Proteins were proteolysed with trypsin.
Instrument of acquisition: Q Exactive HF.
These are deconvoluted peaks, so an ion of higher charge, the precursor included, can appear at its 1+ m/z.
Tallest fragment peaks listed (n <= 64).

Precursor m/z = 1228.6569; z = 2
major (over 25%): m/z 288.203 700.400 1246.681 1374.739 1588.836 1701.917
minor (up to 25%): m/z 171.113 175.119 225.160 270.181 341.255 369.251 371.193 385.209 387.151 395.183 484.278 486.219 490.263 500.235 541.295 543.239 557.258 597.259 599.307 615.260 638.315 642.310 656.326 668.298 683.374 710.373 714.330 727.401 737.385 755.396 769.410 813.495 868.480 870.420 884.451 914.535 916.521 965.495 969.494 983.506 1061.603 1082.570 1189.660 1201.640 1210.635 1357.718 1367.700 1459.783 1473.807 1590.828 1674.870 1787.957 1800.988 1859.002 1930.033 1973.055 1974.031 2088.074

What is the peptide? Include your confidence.
IGVVDGDVLDVQGQFTIPLSDLR (prob. 0.99)

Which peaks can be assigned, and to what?
700.400 (y6), 1246.681 (y11), 1701.917 (y15), 1374.739 (y12), 1588.836 (y14), 288.203 (y2), 1473.807 (y13), 1061.603 (y9), 656.326 (b7), 270.181 (b3), 914.535 (y8), 2088.074 (y19), 1800.988 (y16), 983.506 (b10), 1357.718 (y12-NH3), 755.396 (b8), 387.151 (int(VDGD)), 175.119 (y1), 638.315 (b7-H2O), 1189.660 (y10), 490.263 (y4), 385.209 (int(GDVL)), 683.374 (y6-NH3), 484.278 (b5), 737.385 (b8-H2O), 1082.570 (b11), 868.480 (b9), 341.255 (a4), 727.401 (a8), 541.295 (b6), 369.251 (b4), 965.495 (b10-H2O), 171.113 (b2), 1210.635 (b12), 371.193 (int(GVVD))

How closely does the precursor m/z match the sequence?
Expected m/z 1228.6552; deviation +1.4 ppm.

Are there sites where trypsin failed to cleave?
No, none.

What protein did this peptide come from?
Phosphoribosylformylglycinamidine synthase subunit PurL (purL, A0ABY3Z3V4), residues 715 to 737.

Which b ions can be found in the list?
b2, b3, b4, b5, b6, b7, b8, b9, b10, b11 and b12.